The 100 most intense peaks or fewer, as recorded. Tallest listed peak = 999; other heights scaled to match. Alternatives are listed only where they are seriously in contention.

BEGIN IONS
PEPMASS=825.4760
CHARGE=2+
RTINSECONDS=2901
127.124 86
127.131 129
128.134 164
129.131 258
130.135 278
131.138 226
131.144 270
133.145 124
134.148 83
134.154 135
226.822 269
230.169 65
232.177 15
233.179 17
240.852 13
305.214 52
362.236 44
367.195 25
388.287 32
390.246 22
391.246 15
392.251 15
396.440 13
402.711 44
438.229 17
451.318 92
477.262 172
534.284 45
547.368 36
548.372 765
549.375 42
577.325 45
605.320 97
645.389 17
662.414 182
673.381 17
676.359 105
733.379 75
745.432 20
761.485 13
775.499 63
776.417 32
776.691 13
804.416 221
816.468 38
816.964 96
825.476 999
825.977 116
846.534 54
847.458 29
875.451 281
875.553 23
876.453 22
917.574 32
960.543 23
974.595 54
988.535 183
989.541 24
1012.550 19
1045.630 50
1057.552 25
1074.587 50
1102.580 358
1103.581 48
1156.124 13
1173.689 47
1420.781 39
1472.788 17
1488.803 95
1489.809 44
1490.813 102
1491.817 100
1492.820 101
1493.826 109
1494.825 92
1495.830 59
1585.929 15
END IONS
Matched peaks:
451.318	y1 +K(tmtpro)
548.372	y2 +P
662.414	y3 +N
775.499	y4 +L
846.534	y5 +A
917.574	y6 +A
974.595	y7 +G
1045.630	y8 +A
1173.689	y10 +GA
362.236	b1 +(tmtpro)-G
477.262	b2 +D
534.284	b3 +G
605.320	b4 +A
676.359	b5 +A
733.379	b6 +G
804.416	b7 +A
875.451	b8 +A
988.535	b9 +L
1102.580	b10 +N
645.389	y3-NH3
577.325	a4
776.417	a7
847.458	a8
960.543	a9
1074.587	a10
816.468	precursor-H2O++
816.964	precursor-NH3++
825.476	precursor++
305.214	whole tag
127.124	reporter ion
127.131	reporter ion
128.134	reporter ion
129.131	reporter ion
130.135	reporter ion
131.138	reporter ion
131.144	reporter ion
133.145	reporter ion
134.148	reporter ion
134.154	reporter ion
549.375	y2 M+1
825.977	precursor++ M+1
876.453	b8 M+1
989.541	b9 M+1
1103.581	b10 M+1
Plausible peptides:
1) (tmtpro)-GDGAAGAALNPK(tmtpro), almost certain, 99%
Modified residues: a TMTpro tag on the N-terminus and a TMTpro tag on K12 | Elemental formula: C59[13C]14H122N16[15N]4O22 | Matched intensity: 81% | Protein match: Cytochrome c domain-containing protein (Bd0284, Q6MR17) | Protein positions: 95-106 | Species: Bdellovibrio bacteriovorus | Observed mass: 1648.937 Da

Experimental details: Enzyme: trypsin. Run on Orbitrap Fusion Lumos.